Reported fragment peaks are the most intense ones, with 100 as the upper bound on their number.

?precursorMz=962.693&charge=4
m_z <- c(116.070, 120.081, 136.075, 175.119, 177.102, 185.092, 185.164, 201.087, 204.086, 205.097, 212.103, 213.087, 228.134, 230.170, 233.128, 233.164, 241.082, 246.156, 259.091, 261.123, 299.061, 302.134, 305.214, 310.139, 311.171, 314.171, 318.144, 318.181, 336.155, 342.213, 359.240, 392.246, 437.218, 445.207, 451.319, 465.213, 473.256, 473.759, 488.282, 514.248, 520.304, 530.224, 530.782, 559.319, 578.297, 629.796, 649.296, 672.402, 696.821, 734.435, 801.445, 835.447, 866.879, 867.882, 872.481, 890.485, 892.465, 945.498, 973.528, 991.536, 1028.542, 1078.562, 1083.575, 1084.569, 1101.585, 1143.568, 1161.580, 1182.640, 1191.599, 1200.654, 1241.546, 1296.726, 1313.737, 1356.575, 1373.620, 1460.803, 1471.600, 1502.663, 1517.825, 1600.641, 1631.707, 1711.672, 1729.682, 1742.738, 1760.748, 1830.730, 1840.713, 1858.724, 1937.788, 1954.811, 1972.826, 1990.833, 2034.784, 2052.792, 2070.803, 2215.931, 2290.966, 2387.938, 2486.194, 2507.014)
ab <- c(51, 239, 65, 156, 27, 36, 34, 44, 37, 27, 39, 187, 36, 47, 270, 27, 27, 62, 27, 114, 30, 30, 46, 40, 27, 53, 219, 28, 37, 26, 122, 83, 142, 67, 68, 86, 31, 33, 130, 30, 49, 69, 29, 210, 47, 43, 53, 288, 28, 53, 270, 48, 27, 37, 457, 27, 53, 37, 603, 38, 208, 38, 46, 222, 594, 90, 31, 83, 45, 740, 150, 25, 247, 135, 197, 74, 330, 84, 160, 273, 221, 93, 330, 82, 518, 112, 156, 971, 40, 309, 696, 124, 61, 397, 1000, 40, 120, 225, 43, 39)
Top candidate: (+304.21)-SQGPRDT(+79.97)DDDEEEPDPYGFIVQTAEIAEIAR, very strong
Calculated mass: 3846.7434 Da; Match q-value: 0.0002; From protein: Centrosomal protein of 170 kDa protein B (Cep170b, Q80U49); Taxon: Mus musculus; Order taken from the database: G3-D6, T7-D8, P14-D15, P16-Y17
Identified fragments: 120.081 -> immonium F; 136.075 -> immonium Y; 175.119 -> y1; 177.102 -> int(GF-CO); 185.092 -> int(PD-CO); 201.087 -> int(AE); 205.097 -> int(GF); 213.087 -> int(PD); 228.134 -> int(VQ); 233.128 -> int(PY-CO); 241.082 -> int(EE-H2O); 246.156 -> y2; 259.091 -> int(EE); 261.123 -> int(PY); 302.134 -> int(TAE); 305.214 -> tag ion; 310.139 -> int(PDP); 314.171 -> int(AEI); 318.144 -> int(PYG); 318.181 -> int(GFI); 342.213 -> y3-NH3; 359.240 -> y3; 392.246 -> b1; 465.213 -> int(PYGF); 473.256 -> b6++; 473.759 -> b6++ iso1; 488.282 -> y4; 520.304 -> b2; 530.224 -> int(PDPYG); 559.319 -> y5; 578.297 -> int(PYGFI); 629.796 -> b9-H3PO4++; 672.402 -> y6; 801.445 -> y7; 872.481 -> y8; 945.498 -> b6; 973.528 -> y9; 1028.542 -> b7-H3PO4; 1083.575 -> y10-H2O; 1084.569 -> y10-NH3; 1101.585 -> y10; 1143.568 -> b8-H3PO4; 1182.640 -> y11-H2O; 1200.654 -> y11; 1241.546 -> b8; 1313.737 -> y12; 1356.575 -> b9; 1373.620 -> b10-H3PO4; 1460.803 -> y13; 1471.600 -> b10; 1502.663 -> b11-H3PO4; 1517.825 -> y14; 1600.641 -> b11; 1631.707 -> b12-H3PO4; 1711.672 -> b12-H2O; 1729.682 -> b12; 1760.748 -> b13-H3PO4; 1830.730 -> a13; 1840.713 -> b13-H2O; 1858.724 -> b13; 1972.826 -> b15-H3PO4; 2052.792 -> b15-H2O; 2070.803 -> b15; 2387.938 -> b18

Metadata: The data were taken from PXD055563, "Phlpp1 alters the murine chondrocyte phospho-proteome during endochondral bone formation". This one is from Mus musculus. Recorded for this sample: material: chondrocytes; extract: phosphopeptide enriched (Fe-NTA); fraction: 01. Enzyme: trypsin. Note that the instrument was Orbitrap Fusion Lumos.